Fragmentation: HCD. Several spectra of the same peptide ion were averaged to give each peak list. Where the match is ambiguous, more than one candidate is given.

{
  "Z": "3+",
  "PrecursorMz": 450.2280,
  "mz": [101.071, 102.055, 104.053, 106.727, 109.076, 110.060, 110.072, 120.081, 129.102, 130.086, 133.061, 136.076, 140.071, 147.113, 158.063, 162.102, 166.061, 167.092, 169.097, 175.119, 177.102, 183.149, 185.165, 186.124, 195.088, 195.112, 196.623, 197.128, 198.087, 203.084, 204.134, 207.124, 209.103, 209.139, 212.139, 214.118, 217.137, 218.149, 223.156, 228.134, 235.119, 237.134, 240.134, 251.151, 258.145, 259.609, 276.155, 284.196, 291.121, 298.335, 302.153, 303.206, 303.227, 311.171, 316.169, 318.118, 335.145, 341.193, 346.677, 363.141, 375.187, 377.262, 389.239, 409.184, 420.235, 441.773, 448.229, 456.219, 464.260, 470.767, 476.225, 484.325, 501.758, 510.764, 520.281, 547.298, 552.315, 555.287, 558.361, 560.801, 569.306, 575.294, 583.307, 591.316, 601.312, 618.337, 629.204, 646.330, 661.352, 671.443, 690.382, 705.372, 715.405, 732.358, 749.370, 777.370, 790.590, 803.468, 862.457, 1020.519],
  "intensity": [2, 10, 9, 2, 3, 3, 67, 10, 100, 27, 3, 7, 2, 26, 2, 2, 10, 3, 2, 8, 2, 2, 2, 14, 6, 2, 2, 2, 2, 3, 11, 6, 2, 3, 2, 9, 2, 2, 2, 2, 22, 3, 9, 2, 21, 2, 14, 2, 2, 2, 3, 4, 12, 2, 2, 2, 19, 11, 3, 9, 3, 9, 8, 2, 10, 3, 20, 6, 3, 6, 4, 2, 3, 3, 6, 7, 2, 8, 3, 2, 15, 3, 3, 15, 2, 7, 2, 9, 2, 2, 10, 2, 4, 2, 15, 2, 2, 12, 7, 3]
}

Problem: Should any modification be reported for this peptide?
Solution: Yes. Reportable: phosphorylation on H4.

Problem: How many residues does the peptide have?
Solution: 11 residues.

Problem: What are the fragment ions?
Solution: y_1 +K at 147.11, y_2 +E at 276.16, y_3 +I at 389.24, y_4 +M at 520.28, y_5 +A at 591.32, y_6 +V at 690.38, y_7 +L at 803.47, y_1-18 at 129.10, y_1-17 at 130.09, y_2-18 at 258.15, b_2-18 at 197.13, b_3-18 at 311.17, internal LVA at 284.20, internal VAM at 302.15, internal AMI at 316.17, immonium E at 102.06, immonium M at 104.05, immonium H at 110.07

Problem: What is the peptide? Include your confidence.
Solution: ITNH[Phospho]LVAMIEK
Estimated confidence: firm

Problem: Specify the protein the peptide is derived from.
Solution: Bifunctional aspartokinase/homoserine dehydrogenase 1 (thrA, P00561), residues 43 to 53.

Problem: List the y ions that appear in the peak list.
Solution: y1, y2, y3, y4, y5, y6 and y7.

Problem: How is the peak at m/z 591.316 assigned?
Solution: The peak at m/z 591.316 belongs to y_5, i.e. the last 5 residues (AMIEK), charge 1+.